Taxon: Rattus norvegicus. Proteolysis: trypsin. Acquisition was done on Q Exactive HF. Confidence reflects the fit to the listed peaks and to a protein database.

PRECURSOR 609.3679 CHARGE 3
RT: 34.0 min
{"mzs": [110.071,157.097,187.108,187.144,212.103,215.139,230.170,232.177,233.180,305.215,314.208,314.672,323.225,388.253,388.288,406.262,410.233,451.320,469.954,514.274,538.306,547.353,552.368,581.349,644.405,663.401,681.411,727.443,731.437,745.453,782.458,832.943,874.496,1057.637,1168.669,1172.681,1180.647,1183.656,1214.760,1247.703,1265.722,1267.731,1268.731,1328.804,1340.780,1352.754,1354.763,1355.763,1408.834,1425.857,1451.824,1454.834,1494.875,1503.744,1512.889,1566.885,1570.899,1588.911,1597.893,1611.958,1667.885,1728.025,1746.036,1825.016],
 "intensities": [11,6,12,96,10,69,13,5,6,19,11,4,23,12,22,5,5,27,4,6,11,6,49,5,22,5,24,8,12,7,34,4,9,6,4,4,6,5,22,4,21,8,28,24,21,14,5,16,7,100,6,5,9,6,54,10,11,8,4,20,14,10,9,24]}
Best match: TLVSPNK[+304.2071]TETK[+304.2071]
Confidence: 99%
PTMs: a TMTpro tag on K7 and a TMTpro tag on K11 | Molecular formula: C68[13C]14H142N16[15N]4O25 | Share of listed intensity explained: 62% | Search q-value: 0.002 | Protein: Breast carcinoma-amplified sequence 1 homolog (Bcas1, Q3ZB98) | Organism: Rattus norvegicus | Order not fixed by the main ion series: T1-L2
Peak annotations: 451.32 [y(1)]; 552.37 [y(2)]; 681.41 [y(3)]; 782.46 [y(4)]; 1214.76 [y(5)]; 1328.80 [y(6)]; 1425.86 [y(7)]; 1512.89 [y(8)]; 1611.96 [y(9)]; 215.14 [b(2)]; 314.21 [b(3)]; 663.40 [y(3)-H2O]; 1408.83 [y(7)-NH3]; 1494.88 [y(8)-H2O]; 187.14 [a(2)]; 187.11 [int(VS)]; 212.10 [int(PN)]; 547.35 [int(NK[+304.2071])]; 644.41 [int(PNK[+304.2071])]; 731.44 [int(SPNK[+304.2071])]; 745.45 [int(PNK[+304.2071]T)]; 874.50 [int(PNK[+304.2071]TE)]; 305.22 [intact tag]